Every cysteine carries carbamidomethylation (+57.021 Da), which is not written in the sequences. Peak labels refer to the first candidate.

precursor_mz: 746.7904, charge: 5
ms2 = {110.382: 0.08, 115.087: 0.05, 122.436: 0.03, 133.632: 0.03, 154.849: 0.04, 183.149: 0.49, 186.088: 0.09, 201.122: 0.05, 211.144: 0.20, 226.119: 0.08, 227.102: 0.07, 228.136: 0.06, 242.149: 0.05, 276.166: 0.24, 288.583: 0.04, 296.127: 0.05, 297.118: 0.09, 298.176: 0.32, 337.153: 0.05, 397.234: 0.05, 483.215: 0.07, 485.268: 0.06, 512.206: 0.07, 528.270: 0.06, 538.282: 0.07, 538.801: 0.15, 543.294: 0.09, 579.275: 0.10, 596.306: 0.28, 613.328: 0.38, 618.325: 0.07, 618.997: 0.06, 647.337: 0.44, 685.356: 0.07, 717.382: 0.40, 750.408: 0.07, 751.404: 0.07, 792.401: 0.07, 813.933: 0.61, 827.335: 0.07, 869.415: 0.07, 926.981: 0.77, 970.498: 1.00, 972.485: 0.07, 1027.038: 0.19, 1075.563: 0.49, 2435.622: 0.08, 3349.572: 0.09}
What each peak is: y2 +TR = 276.166 | y13++ = 813.933 | y15++ +PE = 926.981 | y15+++ = 618.325 | y16++ +S = 970.498 | y16+++ = 647.337 | y17++ +I = 1027.038 | y18++ +P = 1075.563 | y18+++ = 717.382 | y19+++ +V = 750.408 | b4 = 485.268 | b5 +Q = 613.328 | b5-NH3 = 596.306 | internal-PI-CO = 183.149 | internal-QG = 186.088 | internal-IS = 201.122 | internal-PI = 211.144 | internal-QP = 226.119 | internal-PE = 227.102 | internal-NL = 228.136 | internal-LQ = 242.149 | internal-PIS = 298.176
Matches:
1) KENLQPQSSGVQGQVPISPEPLQRPEMLKEETR (confidence 0.90)
Error: +0.0 ppm; Intensity explained: 78%; Backbone bonds with an ion: 9 of 32; Protein match: CUE domain-containing protein 2 (CUEDC2, Q9H467); Protein positions: 93-125; Species: Homo sapiens

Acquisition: Sampled organism(s): Homo sapiens. The peptide ions were fragmented by HCD.